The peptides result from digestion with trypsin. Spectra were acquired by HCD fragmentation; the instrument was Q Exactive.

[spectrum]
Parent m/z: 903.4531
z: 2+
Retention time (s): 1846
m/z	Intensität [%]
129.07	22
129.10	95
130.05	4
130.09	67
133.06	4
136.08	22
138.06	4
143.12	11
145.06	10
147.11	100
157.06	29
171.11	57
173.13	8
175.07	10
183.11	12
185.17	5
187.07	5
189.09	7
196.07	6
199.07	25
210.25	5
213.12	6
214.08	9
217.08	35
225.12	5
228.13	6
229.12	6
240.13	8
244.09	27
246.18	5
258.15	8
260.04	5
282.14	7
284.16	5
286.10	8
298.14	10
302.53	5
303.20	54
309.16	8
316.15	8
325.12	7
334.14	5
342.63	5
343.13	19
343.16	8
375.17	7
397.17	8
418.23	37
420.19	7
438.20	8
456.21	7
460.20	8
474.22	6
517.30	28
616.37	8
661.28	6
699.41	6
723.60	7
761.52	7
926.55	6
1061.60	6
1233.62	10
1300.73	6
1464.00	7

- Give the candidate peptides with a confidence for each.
  1) LGSSEVDQVQM[Oxidation]VVDGVK, probability 99%

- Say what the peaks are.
  147.11 = y1, 129.10 = y1-H2O, 130.09 = y1-NH3, 171.11 = b2, 303.20 = y3, 418.23 = y4, 217.08 = internal SE, 157.06 = internal SS-H2O, 517.30 = y5, 244.09 = internal DQ, 199.07 = internal SE-H2O, 143.12 = a2, 298.14 = internal SEV-H2O, 175.07 = internal SS, 145.06 = internal GS, 1233.62 = y11, 343.16 = internal VDQ, 240.13 = b3-H2O, 616.37 = y6, 316.15 = internal SEV, 258.15 = b3, 375.17 = internal VQM[Oxidation], 189.09 = internal SE-CO, 456.21 = b5-H2O, 228.13 = internal QV, 474.22 = b5, 229.12 = internal EV, 699.41 = y7-CH4SO, 246.18 = y2

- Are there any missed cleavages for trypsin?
  No.